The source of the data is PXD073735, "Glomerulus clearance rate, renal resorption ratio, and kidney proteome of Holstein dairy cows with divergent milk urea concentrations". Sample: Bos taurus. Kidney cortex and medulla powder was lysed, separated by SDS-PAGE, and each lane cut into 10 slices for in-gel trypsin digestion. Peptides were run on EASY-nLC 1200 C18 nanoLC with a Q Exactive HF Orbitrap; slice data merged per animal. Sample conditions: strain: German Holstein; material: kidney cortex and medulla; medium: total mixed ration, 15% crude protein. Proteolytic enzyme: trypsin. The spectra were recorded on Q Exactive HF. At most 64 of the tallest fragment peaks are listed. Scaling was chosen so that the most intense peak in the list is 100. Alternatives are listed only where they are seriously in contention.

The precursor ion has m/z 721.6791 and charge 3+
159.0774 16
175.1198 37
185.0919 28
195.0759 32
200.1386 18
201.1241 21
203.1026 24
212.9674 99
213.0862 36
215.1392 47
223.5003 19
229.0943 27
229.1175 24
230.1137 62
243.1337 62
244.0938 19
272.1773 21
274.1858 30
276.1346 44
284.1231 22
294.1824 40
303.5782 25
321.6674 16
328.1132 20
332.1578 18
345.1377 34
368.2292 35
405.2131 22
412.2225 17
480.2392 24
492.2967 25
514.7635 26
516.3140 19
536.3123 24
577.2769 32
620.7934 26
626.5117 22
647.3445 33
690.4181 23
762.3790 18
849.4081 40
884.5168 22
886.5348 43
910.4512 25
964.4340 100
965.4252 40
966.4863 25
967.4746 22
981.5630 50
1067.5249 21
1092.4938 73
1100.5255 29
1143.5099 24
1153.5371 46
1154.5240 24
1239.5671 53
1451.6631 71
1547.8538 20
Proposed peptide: TQDPAKAPNSPDM(diox)LEIEFK - toss-up, 40%
Observed mass: 2162.015 Da
Matched peaks:
159.0774 16 n/a
175.1198 37 n/a
185.0919 28 n/a
195.0759 32 n/a
200.1386 18 n/a
201.1241 21 n/a
203.1026 24 n/a
212.9674 99 n/a
213.0862 36 b_2-NH3
215.1392 47 n/a
223.5003 19 n/a
229.0943 27 n/a
229.1175 24 n/a
230.1137 62 b_2
243.1337 62 n/a
244.0938 19 n/a
272.1773 21 n/a
274.1858 30 n/a
276.1346 44 n/a
284.1231 22 int DPA
294.1824 40 y_2
303.5782 25 n/a
321.6674 16 n/a
328.1132 20 b_3-NH3
332.1578 18 n/a
345.1377 34 b_3
368.2292 35 int PAKA
405.2131 22 b_8²⁺
412.2225 17 int DPAK
480.2392 24 n/a
492.2967 25 n/a
514.7635 26 n/a
516.3140 19 n/a
536.3123 24 y_4
577.2769 32 y_9²⁺
620.7934 26 y_10²⁺
626.5117 22 n/a
647.3445 33 y_5-H2O
690.4181 23 n/a
762.3790 18 n/a
849.4081 40 n/a
884.5168 22 n/a
886.5348 43 n/a
910.4512 25 n/a
964.4340 100 n/a
965.4252 40 n/a
966.4863 25 n/a
967.4746 22 y_17²⁺
981.5630 50 n/a
1067.5249 21 n/a
1092.4938 73 n/a
1100.5255 29 n/a
1143.5099 24 n/a
1153.5371 46 y_9
1154.5240 24 n/a
1239.5671 53 n/a
1451.6631 71 y_12
1547.8538 20 n/a